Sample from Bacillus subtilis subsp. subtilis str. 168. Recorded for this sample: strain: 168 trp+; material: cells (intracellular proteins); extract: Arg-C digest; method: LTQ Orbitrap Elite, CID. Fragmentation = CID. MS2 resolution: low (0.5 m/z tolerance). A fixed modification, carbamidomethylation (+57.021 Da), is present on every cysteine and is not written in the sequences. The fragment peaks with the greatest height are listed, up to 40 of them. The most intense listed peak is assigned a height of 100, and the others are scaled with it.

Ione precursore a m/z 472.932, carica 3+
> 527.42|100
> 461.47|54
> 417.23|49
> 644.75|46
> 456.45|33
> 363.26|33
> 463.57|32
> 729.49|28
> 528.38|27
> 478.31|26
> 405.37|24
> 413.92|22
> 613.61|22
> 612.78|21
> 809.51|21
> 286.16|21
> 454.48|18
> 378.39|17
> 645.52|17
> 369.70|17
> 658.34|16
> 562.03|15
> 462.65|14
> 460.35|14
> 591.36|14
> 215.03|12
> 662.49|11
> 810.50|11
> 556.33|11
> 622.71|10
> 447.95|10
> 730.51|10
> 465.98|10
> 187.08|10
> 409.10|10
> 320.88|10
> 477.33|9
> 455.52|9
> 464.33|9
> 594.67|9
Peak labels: 363.26: y3 +STR; 478.31: y4 +N(deam); 591.36: y5 +L; 662.49: y6 +A; 644.75: y11^2; 320.88: b5^2; 378.39: b6^2 +D; 413.92: b7^2 +A; 460.35: y4-H2O; 461.47: b8-H2O^2
Candidate peptides:
- KLRIEDALN(deam)STR (confidence 0.95)
Mods: deamidation on N9; Molecular formula: C59H105N19O21; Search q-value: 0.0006; Taxon: Bacillus subtilis; Order taken from the database: L2-E5, S10-R12